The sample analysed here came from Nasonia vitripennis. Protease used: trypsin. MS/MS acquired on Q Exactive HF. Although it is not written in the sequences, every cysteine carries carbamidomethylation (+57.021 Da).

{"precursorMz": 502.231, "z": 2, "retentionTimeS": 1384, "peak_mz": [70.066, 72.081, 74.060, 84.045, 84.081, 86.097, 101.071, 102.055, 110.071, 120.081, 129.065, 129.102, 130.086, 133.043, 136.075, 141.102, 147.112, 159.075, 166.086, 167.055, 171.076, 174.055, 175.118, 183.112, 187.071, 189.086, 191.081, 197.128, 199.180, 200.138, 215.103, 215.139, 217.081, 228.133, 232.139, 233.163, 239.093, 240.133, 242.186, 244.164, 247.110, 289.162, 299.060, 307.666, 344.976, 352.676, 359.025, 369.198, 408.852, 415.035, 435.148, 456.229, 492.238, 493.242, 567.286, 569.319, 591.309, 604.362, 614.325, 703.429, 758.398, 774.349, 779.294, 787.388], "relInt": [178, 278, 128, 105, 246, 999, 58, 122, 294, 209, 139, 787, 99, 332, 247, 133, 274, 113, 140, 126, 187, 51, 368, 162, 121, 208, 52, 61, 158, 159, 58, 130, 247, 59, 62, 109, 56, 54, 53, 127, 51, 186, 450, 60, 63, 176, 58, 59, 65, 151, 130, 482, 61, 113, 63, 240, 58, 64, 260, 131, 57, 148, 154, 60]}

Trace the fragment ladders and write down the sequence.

Precursor m/z 502.231, charge 2+, neutral mass 1002.447 Da.

We read the y series from the C-terminus, starting from water plus a proton (19.018):
y1 175.118: +156.100 = R
y2 232.139: +57.021 = G
y3 369.198: +137.059 = H
y4 456.229: +87.031 = S
y5 569.319: +113.090 = L/I
y? 787.388: +218.069 = perhaps A + M(+15.99), or M + S (order unknown)
From the last y ion to the whole peptide (MH+): 216.07 = perhaps D + T, or E + S (order unknown)

b ladder (N-terminus first), start = proton (1.007):
b2 217.081: +216.074 = perhaps D + T, or E + S (order unknown)
b? 435.148: +218.067 = perhaps A + M(+15.99), or M + S (order unknown)

These steps get as far as [gap 216.074][gap 218.067]LSHGR, leaving the gaps open. Mass does not tell L from I, so L stands for either.

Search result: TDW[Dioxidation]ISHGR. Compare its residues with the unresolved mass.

TD weighs 216.075, for the gap of 216.074.
W[Dioxidation] weighs 218.069, for the gap of 218.067.
Whole peptide: calculated 1002.452 Da, measured 1002.447.

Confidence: 90%
Fragment assignments:
74.06  a1
86.10  immonium L/I
110.07  immonium H
175.12  y1
189.09  a2
217.08  b2
232.14  y2
369.20  y3
435.15  b3
456.23  y4
569.32  y5
787.39  y6